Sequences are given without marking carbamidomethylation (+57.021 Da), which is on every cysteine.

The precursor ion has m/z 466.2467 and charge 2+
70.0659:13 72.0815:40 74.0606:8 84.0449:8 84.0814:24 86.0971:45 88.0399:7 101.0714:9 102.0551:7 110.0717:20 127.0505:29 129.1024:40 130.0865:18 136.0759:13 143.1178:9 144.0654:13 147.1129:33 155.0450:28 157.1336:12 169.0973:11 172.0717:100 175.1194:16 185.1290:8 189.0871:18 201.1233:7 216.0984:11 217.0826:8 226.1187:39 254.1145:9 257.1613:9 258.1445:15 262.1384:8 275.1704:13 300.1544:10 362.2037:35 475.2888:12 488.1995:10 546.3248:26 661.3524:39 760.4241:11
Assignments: 172.07 (b2); 86.10 (imm L/I); 72.08 (imm V); 129.10 (y1-H2O); 661.35 (y6); 362.20 (y3); 147.11 (y1); 155.05 (b2-NH3); 546.32 (y5); 84.08 (imm K-NH3); 130.09 (y1-NH3); 258.14 (y2-NH3); 275.17 (y2); 157.13 (internal AL-CO); 475.29 (y4); 216.10 (internal SQ); 760.42 (y7); 300.15 (internal DAL); 254.11 (b3-NH3); 257.16 (y2-H2O); 101.07 (imm Q); 185.13 (internal AL); 84.04 (imm Q-NH3); 201.12 (internal LS); 88.04 (imm D)
Peptide call: GNVDALSQK
Confidence: 0.99
PTMs: none
Elemental formula: C38H66N12O15
Calculated mass: 930.4771 Da
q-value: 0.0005
Protein: Brix domain-containing protein (lpd-6, O44991)
Position in protein: 18-26
Species: Caenorhabditis elegans
Precursor neutral mass: 930.479 Da
Order taken from the database: G1-N2

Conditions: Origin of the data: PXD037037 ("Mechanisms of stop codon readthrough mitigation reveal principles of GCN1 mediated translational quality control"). Species in the dataset: Caenorhabditis elegans and Homo sapiens. Digestion enzyme: trypsin. Which instrument and fragmentation? Q Exactive HF and HCD.